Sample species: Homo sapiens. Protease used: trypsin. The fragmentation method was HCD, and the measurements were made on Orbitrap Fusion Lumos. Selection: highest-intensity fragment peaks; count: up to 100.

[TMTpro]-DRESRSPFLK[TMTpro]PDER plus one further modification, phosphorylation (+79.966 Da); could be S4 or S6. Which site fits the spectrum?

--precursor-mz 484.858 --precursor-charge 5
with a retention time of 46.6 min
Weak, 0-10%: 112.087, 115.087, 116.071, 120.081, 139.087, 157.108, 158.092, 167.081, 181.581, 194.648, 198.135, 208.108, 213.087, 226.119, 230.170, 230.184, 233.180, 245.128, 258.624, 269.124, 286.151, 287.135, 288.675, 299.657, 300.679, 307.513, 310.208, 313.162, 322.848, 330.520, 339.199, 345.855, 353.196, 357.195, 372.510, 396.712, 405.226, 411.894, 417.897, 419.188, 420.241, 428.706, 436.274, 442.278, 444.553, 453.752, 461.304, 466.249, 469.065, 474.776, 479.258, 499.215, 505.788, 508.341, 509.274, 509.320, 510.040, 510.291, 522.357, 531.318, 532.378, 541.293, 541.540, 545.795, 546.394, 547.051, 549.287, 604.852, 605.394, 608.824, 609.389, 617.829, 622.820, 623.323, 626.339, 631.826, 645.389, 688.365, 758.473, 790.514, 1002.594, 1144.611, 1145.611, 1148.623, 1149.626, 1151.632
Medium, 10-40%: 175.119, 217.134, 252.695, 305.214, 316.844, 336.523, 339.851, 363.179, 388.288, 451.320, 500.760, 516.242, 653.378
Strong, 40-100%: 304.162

Localized to S6: [TMTpro]-DRESRS[Phospho]PFLK[TMTpro]PDER. Ion evidence (b5 3+ at 316.844 and b4 2+ at 396.712) fits S6, not S4.

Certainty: probable, 95%
What each peak is: 112.087: imm R-NH3 | 120.081: imm F | 157.108: y1-H2O | 158.092: y1-NH3 | 175.119: y1 | 258.624: y4 2+ | 286.151: y2-H2O | 287.135: y2-NH3 | 288.675: b2 2+ | 304.162: y2 | 305.214: intact tag | 316.844: b5 3+ | 353.196: b3 2+ | 372.510: b6 3+ | 396.712: b4 2+ | 419.188: y3 | 420.241: b1 | 466.249: b5-NH3 2+ | 474.776: y5 2+ | 499.215: y4-NH3 | 509.274: b6-H3PO4 2+ | 516.242: y4 | 531.318: y6 2+ | 604.852: y7 2+ | 645.389: internal-K[TMTpro]PD | 653.378: y8 2+ | 688.365: b3-NH3 | 758.473: internal-LK[TMTpro]PD | 790.514: internal-PFLK[TMTpro] | 1002.594: internal-PFLK[TMTpro]PD